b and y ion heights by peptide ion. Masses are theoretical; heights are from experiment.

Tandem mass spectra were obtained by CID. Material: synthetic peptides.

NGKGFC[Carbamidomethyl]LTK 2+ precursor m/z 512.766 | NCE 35
248.160 4 <y(2)>
300.167 2 <b(3)>
357.188 2 <b(4)>
361.245 2 <y(3)>
427.234 22 <y(7)++>
439.713 1 <b(8)++>
455.744 22 <y(8)++>
504.257 100 <b(5)>
521.275 3 <y(4)>
664.287 2 <b(6)>
668.344 6 <y(5)>
725.365 49 <y(6)>
777.371 3 <b(7)>
853.460 2 <y(7)>
878.419 5 <b(8)>

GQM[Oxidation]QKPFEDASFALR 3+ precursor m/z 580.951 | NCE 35
186.087 6 <b(2)>
288.203 5 <y(2)>
297.174 1 <y(5)++>
333.123 4 <b(3)>
359.240 14 <y(3)>
417.202 2 <b(7)++>
461.181 5 <b(4)>
481.724 6 <b(8)++>
506.309 27 <y(4)>
539.237 13 <b(9)++>
574.756 3 <b(10)++>
589.276 3 <b(5)>
593.341 45 <y(5)>
618.272 9 <b(11)++>
640.835 10 <y(11)++>
664.378 14 <y(6)>
691.806 3 <b(12)++>
704.865 13 <y(12)++>
727.324 2 <b(13)++>
778.382 100 <y(13)++>
779.405 34 <y(7)>
783.867 2 <b(14)++>
833.397 3 <b(7)>
908.447 6 <y(8)>
962.440 2 <b(8)>
1152.568 2 <y(10)>

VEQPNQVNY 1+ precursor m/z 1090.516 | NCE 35
357.177 2 <b(3)>
523.251 2 <y(4)>
568.273 3 <b(5)>
637.294 1 <y(5)>
696.331 18 <b(6)>
734.347 100 <y(6)>
795.400 72 <b(7)>
862.405 32 <y(7)>
909.442 30 <b(8)>

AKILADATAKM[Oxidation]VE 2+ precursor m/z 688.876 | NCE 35
200.139 11 <b(2)>
313.223 16 <b(3)>
342.208 11 <b(7)++>
383.194 16 <y(7)++>
426.307 89 <b(4)>
440.708 5 <y(8)++>
476.226 11 <y(9)++>
492.298 5 <b(10)++>
497.345 37 <b(5)>
522.259 5 <y(4)>
565.816 68 <b(11)++>
589.310 16 <y(11)++>
593.296 26 <y(5)>
612.372 100 <b(6)>
615.350 16 <b(12)++>
653.358 89 <y(12)++>
765.381 37 <y(7)>
784.456 37 <b(8)>
855.493 5 <b(9)>
880.408 42 <y(8)>
951.445 42 <y(9)>
1064.529 32 <y(10)>
1177.613 32 <y(11)>

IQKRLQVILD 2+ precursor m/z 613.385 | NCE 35
242.150 7 <b(2)>
247.129 5 <y(2)>
360.213 2 <y(3)>
384.248 4 <b(6)++>
433.782 14 <b(7)++>
459.281 3 <y(4)>
490.324 77 <b(8)++>
492.814 4 <y(8)++>
526.346 6 <b(4)>
546.866 100 <b(9)++>
556.843 8 <y(9)++>
587.340 2 <y(5)>
639.430 7 <b(5)>
767.489 13 <b(6)>
856.525 6 <y(7)>
866.557 22 <b(7)>
979.641 18 <b(8)>
984.620 8 <y(8)>

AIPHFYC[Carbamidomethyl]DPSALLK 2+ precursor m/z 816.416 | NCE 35
566.309 2 <b(5)>
628.403 14 <y(6)>
630.279 1 <b(11)++>
675.829 2 <y(11)++>
686.821 1 <b(12)++>
724.356 100 <y(12)++>
729.372 2 <b(6)>
743.430 1 <y(7)>
903.460 2 <y(8)>
1004.429 8 <b(8)>
1066.524 6 <y(9)>
1213.592 6 <y(10)>

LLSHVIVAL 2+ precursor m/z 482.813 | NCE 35
203.139 29 <y(2)>
226.137 1 <b(4)++>
227.175 43 <b(2)>
275.671 1 <b(5)++>
302.207 10 <y(3)>
369.729 14 <y(7)++>
381.747 10 <b(7)++>
415.292 3 <y(4)>
417.266 100 <b(8)++>
426.271 39 <y(8)++>
451.266 7 <b(4)>
550.335 4 <b(5)>
663.419 19 <b(6)>
738.451 9 <y(7)>
762.487 56 <b(7)>
833.524 69 <b(8)>
851.535 4 <y(8)>